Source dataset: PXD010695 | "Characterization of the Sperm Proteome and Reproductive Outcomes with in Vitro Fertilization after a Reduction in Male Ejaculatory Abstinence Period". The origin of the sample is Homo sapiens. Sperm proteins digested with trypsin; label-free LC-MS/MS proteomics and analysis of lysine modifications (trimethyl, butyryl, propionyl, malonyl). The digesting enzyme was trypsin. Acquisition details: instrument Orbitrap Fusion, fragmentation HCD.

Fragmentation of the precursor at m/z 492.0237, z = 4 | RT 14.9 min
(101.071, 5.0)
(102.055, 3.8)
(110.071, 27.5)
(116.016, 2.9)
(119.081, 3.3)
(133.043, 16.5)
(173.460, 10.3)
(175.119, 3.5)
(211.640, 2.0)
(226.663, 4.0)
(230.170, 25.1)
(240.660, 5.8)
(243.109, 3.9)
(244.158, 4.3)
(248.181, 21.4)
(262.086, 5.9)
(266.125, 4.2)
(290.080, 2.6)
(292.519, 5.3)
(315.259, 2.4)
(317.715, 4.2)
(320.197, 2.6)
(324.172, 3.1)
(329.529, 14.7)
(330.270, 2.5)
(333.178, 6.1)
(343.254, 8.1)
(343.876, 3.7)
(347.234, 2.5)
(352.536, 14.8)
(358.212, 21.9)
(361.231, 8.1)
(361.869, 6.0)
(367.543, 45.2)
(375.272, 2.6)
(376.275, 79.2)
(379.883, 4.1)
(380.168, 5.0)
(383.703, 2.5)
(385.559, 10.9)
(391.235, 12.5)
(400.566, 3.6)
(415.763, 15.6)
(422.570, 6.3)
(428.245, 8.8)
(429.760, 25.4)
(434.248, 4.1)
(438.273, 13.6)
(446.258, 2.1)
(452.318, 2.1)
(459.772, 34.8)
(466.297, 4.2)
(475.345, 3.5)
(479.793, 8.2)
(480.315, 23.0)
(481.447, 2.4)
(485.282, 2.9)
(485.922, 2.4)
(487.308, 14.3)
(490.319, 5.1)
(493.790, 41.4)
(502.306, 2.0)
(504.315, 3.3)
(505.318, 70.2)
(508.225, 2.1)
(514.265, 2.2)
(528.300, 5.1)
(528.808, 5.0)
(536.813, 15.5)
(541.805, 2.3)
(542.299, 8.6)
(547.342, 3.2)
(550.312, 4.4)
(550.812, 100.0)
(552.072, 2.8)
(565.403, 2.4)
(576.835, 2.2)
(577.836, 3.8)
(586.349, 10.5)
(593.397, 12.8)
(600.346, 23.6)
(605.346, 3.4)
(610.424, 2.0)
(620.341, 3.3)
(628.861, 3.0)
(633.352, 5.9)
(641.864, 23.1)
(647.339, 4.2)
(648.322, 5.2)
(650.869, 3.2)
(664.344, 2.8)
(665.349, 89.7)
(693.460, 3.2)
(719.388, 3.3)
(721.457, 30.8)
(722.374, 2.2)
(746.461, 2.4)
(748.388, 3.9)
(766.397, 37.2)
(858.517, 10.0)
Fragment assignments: 376.275: y1 +K(tmt); 505.318: y2 +E; 665.349: y3 +C(cam); 333.178: y3++; 766.397: y4 +T; 383.703: y4++; 343.254: b1 +(tmt)-L; 480.315: b2 +H; 240.660: b2++; 593.397: b3 +L; 721.457: b4 +Q; 361.231: b4++; 858.517: b5 +H; 429.760: b5++; 493.790: b6++ +Q; 329.529: b6+++; 550.812: b7++ +N; 367.543: b7+++; 600.346: b8++ +V; 400.566: b8+++; 650.869: b9++ +T; 434.248: b9+++; 487.308: y2-H2O; 244.158: y2-H2O++; 647.339: y3-H2O; 648.322: y3-NH3; 324.172: y3-H2O++; 748.388: y4-H2O; 485.282: b6-NH3++; 541.805: b7-H2O++; 542.299: b7-NH3++; 641.864: b9-H2O++; 722.374: b10-NH3++; 315.259: a1; 452.318: a2; 565.403: a3; 693.460: a4; 243.109: QN internal; 262.086: TC(cam) internal; 266.125: QH internal; 290.080: C(cam)E internal; 380.168: HQN internal; 508.225: QHQN internal; 101.071: immonium Q; 102.055: immonium E; 110.071: immonium H; 133.043: immonium C(cam); 230.170: intact tag
Peptide call: (tmt)-LHLQHQNVTC(cam)EK(tmt)
How sure: 0.99
Calculated mass: 1964.0668 Da; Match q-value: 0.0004; Precursor neutral mass: 1964.066 Da; Order not fixed by the main ion series: none